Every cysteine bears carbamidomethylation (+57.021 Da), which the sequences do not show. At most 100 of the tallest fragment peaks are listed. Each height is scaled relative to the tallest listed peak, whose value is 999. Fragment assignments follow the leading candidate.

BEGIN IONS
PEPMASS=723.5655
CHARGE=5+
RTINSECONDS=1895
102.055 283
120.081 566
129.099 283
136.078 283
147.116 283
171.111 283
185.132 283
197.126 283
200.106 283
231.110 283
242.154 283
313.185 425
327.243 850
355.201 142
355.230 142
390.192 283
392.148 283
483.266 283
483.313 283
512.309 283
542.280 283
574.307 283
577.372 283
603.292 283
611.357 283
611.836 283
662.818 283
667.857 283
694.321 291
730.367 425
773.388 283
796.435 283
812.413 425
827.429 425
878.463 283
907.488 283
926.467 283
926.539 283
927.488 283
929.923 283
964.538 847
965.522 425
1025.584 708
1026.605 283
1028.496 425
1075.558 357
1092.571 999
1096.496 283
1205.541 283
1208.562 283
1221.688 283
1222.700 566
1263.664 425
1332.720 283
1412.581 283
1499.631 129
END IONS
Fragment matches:
147.116 y_1
827.429 y_7
1025.584 y_9
1221.688 y_11
611.357 y_11++
200.106 b_3
313.185 b_4
730.367 b_8
1332.720 y_12-NH3
812.413 b_9-NH3
1028.496 b_11-NH3
392.148 internal-FDE
102.055 immonium E
120.081 immonium F
Best candidate: GAALQASMVESFDEEEIKESLQPVVVNTQHLSK
Est. probability: 0.60
Other possibilities: none

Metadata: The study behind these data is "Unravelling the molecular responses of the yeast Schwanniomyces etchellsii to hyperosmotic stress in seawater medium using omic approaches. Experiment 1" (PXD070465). Recorded for this sample: organism: Schwanniomyces etchellsii; strain: CECT 11406; material: yeast cells. The protease here was trypsin. Data acquired on TripleTOF 6600+.